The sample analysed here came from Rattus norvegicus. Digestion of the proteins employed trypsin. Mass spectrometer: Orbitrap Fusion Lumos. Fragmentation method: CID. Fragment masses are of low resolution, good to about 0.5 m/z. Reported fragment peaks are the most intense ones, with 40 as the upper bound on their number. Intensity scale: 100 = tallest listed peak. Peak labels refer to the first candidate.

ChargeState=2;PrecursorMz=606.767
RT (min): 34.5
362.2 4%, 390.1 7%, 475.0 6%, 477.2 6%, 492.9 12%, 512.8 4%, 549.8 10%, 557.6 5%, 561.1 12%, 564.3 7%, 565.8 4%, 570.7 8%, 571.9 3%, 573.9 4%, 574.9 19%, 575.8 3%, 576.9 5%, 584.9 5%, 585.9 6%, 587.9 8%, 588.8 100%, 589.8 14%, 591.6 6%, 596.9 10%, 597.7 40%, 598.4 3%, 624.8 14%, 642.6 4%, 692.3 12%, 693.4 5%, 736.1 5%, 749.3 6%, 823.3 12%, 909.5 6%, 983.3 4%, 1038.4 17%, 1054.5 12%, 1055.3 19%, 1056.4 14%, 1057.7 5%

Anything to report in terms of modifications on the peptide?
Yes, modified as follows: a TMT 6/10/11-plex tag on the N-terminus, carbamidomethylation on C1 and carbamidomethylation on C6.

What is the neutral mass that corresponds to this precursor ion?
Taking the proton mass 1.00728 off the m/z and then multiplying by 2 gives 1211.519 Da.

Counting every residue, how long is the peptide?
Residues: 8.

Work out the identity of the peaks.
y(7)	823.3
b(1) +[TMT6plex]-C[Carbamidomethyl]	390.1
b(2) +S	477.2
b(3) +S	564.3
b(4) +Q	692.3
b(5) +G	749.3
b(6) +C[Carbamidomethyl]	909.5
b(7) +E	1038.4
a(1)	362.2
parent-H2O(2+)	597.7
b(4) isotope	693.4

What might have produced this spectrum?
[TMT6plex]-C[Carbamidomethyl]SSQGC[Carbamidomethyl]ER
Match confidence: firm